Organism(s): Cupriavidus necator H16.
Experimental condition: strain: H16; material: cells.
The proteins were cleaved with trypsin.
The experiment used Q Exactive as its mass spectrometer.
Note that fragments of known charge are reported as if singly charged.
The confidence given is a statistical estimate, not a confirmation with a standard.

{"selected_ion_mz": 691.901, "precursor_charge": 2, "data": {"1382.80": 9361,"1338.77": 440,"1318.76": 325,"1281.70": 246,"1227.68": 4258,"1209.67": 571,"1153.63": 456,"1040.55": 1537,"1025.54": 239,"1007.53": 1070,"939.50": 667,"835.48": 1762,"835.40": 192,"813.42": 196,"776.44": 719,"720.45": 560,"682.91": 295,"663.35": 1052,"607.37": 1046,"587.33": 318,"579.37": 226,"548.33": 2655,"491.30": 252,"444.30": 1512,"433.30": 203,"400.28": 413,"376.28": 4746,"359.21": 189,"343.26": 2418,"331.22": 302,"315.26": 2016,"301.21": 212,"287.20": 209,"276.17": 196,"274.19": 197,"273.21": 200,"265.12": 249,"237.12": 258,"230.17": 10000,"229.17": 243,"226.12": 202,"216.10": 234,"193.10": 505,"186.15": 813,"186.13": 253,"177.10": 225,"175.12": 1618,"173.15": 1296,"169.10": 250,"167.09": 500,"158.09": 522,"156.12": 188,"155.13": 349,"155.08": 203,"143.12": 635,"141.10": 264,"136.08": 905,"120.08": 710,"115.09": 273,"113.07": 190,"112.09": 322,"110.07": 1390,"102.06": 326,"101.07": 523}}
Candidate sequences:
- (tmt)-ITYIDGDK(tmt) [99%]
Mods: a TMT 6/10/11-plex tag on the N-terminus and a TMT 6/10/11-plex tag on K8
Monoisotopic mass: 1381.7859 Da
Intensity explained: 66%
Source protein: Citrate synthase (cisY, Q0K8G2)
Protein positions: 61-68
Species: Cupriavidus necator
Measured neutral mass: 1381.787 Da
Stretches of unproven order: none
Fragment ions: intact tag = 230.17, p = 1382.80, y1 = 376.28, y3 = 548.33, b1 = 343.26, a1 = 315.26, b5 = 835.48, y7 = 1040.55, b2 = 444.30, b7 = 1007.53, y4 = 663.35, b3 = 607.37, Y immonium = 136.08, y5 = 776.44, y6 = 939.50, b4 = 720.45, y2 = 491.30, a3 = 579.37